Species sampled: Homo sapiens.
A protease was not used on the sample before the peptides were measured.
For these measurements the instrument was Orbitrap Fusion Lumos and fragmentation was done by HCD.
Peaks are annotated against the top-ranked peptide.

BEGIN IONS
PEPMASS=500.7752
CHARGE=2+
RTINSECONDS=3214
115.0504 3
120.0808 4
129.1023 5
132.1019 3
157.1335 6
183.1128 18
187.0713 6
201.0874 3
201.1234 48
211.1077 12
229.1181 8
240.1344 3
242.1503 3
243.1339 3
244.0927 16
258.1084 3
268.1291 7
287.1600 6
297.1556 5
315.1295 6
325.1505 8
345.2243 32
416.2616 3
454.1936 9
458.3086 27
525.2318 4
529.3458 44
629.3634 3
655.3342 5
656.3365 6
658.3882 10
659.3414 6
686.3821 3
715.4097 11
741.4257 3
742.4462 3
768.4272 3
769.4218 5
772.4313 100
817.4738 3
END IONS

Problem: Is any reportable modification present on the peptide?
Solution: No modification to report.

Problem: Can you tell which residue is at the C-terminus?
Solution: Leucine or isoleucine (L/I).

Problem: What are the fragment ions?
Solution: y1 (132.1019) | y3 (345.2243) | y4 (458.3086) | y5 (529.3458) | y6 (658.3882) | y7 (715.4097) | y8 (772.4313) | b2 (229.1181) | b2-H2O (211.1077) | b3-H2O (268.1291) | b4-H2O (325.1505) | b5-H2O (454.1936) | b6-H2O (525.2318) | a2 (201.1234) | int GG (115.0504) | int GE (187.0713) | int EA (201.0874) | int ALG (242.1503) | int GGE (244.0927) | int GEA (258.1084) | int GGEA (315.1295)

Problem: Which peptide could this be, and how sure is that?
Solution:
  EVGGEALGRL - high, 99%

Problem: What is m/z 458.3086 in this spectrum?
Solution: m/z 458.3086 is due to y4, that is, the last 4 residues (LGRL), charge 1+.

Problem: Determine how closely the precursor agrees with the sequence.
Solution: A theoretical m/z of 500.7747 puts the error at +0.9 ppm.

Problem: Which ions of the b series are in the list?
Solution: b2.